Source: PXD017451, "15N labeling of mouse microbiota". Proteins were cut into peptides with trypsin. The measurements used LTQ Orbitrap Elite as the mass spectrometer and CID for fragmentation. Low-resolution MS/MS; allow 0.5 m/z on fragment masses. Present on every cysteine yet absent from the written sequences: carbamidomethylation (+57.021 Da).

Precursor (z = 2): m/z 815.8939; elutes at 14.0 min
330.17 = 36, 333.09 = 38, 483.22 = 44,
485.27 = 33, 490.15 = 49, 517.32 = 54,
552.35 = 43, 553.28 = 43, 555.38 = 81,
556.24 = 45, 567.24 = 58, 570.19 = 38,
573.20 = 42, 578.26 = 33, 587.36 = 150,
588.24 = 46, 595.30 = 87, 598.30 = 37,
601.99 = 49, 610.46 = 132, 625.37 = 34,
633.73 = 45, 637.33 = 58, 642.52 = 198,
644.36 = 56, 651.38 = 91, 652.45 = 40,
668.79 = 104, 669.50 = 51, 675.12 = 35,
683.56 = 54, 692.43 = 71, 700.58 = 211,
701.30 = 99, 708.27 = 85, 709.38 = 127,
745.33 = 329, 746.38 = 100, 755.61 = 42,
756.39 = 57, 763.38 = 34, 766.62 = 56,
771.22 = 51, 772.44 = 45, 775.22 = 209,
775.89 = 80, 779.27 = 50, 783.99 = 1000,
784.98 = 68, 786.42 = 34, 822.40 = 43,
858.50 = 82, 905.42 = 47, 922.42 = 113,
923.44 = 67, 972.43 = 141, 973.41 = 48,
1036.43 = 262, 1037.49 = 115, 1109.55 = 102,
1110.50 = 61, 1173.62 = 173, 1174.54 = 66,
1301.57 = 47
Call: MVVQHNLTAM[+15.9949]NSNR, probability 99%
PTMs: oxidation on M10; Share of listed intensity explained: 33%; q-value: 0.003; Observed mass: 1629.773 Da; Order not shown by the fragments: M1-V2, N11-R14
Annotated peaks: y(4) 490.15; y(5) 637.33; y(6) 708.27; y(8) 922.42; y(9) 1036.43; y(10) 1173.62; y(10) 2+ 587.36; y(11) 1301.57; y(11) 2+ 651.38; y(12) 2+ 701.30; b(3) 330.17; b(5) 595.30; b(6) 709.38; b(7) 822.40; b(8) 923.44; y(11)-H2O 2+ 642.52; b(5)-NH3 578.26; a(5) 567.24; y(9) 13C 1037.49; y(10) 13C 1174.54